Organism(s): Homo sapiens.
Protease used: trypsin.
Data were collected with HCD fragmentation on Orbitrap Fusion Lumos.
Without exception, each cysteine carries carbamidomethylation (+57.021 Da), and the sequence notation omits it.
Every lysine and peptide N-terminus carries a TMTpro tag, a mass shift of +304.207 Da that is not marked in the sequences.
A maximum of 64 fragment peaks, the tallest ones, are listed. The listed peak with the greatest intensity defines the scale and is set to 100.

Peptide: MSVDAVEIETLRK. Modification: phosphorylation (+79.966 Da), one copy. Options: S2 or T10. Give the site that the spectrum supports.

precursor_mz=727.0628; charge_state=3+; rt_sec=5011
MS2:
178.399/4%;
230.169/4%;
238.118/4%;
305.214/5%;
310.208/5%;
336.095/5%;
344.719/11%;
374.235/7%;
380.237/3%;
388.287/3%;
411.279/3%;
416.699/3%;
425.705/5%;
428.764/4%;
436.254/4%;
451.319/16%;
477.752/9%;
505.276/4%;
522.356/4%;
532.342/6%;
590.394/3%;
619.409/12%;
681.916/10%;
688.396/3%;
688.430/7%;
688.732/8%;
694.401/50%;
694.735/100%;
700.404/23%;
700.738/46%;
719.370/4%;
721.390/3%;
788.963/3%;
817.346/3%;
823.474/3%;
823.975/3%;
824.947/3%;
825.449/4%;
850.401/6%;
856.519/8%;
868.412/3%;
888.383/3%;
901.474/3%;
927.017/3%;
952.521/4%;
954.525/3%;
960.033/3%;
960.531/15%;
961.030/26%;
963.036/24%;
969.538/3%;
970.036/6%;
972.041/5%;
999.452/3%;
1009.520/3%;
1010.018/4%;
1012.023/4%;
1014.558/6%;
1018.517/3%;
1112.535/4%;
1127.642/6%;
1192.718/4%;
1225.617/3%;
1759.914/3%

A fit to y6++ at 532.342, y9++ at 681.916 and y7 at 1192.718 is obtained with S2 and not with T10. The residue carrying it is S2: MS(ph)VDAVEIETLRK.

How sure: 99%
Peak labels: y1 +K = 451.319, y4++ +TLR = 411.279, y6++ +IE = 532.342, y7 +E = 1192.718, y9++ +AV = 681.916, y11++ +VD = 788.963, b1 +M = 436.254, b4 +S(ph)VD = 817.346, b5 +A = 888.383, y2-NH3 = 590.394, y12-H3PO4++ = 823.474, b2-H3PO4 = 505.276, b4-H3PO4 = 719.370, b7-H3PO4 = 1018.517, precursor-H3PO4+++ = 694.401, precursor-NH3+++ = 721.390, intact tag = 305.214, precursor-H3PO4+++ iso1 = 694.735, y12-H3PO4++ iso1 = 823.975